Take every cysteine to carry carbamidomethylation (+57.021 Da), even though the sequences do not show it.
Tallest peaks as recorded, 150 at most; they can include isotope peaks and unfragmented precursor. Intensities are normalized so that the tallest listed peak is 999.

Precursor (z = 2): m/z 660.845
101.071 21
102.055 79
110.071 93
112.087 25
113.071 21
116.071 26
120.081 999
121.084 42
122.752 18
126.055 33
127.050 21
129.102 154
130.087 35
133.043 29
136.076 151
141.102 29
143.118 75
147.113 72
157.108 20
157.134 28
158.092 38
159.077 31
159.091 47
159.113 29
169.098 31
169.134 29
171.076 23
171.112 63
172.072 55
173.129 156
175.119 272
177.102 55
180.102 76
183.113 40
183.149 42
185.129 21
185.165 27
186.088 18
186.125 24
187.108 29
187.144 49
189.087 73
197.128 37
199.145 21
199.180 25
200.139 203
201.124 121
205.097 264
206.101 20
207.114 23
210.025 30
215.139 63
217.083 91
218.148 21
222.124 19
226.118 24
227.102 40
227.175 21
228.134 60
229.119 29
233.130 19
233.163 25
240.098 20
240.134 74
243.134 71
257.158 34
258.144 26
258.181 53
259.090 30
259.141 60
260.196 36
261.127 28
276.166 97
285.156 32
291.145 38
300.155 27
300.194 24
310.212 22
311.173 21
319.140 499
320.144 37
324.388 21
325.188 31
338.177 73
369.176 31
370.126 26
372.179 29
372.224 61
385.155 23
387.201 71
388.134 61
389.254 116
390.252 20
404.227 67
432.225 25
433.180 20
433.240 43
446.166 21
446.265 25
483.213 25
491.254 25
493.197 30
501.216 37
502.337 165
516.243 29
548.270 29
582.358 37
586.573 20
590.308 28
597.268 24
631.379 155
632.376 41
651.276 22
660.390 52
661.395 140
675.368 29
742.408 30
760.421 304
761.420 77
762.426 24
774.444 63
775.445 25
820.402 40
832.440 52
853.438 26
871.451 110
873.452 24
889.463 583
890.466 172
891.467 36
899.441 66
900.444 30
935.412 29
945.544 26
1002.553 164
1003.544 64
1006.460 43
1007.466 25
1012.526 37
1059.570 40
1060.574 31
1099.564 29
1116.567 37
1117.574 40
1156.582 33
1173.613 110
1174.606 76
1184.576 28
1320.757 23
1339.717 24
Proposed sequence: FGNIEEEIITR
ID confidence: almost certain
Could also be: none
Calculated mass: 1319.6721 Da
Share of listed intensity explained: 58%
Fragment assignments:
120.081	immonium F
889.463	y7
319.140	b3
760.421	y6
175.119	y1
205.097	b2
200.139	int. NI-28
890.466	y7 iso1
502.337	y4
1002.553	y8
631.379	y5
389.254	y3
1173.613	y10
871.451	y7-18
276.166	y2
102.055	immonium E
761.420	y6 iso1
1174.606	y10 iso1
243.134	int. IE
404.227	a4
215.139	int. IT
388.134	int. EEE
372.224	y3-17
259.141	y2-17
228.134	int. NI
177.102	a2
172.072	int. GN
187.144	int. IT-28
121.084	immonium F iso1
632.376	y5 iso1
291.145	a3
158.092	y1-17
320.144	b3 iso1
197.128	int. IT-18
891.467	y7 iso2
1156.582	y10-17
285.156	int. GNI
259.090	int. EE
742.408	y6-18
1099.564	y9-17
372.179	int. IEE
370.126	int. EEE-18
199.180	int. II-28
112.087	immonium R-17
432.225	b4
762.426	y6 iso2
227.175	int. II
206.101	b2 iso1
157.108	y1-18

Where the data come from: Proteins were digested with trypsin. Instrument = Q Exactive Plus; fragmentation = HCD.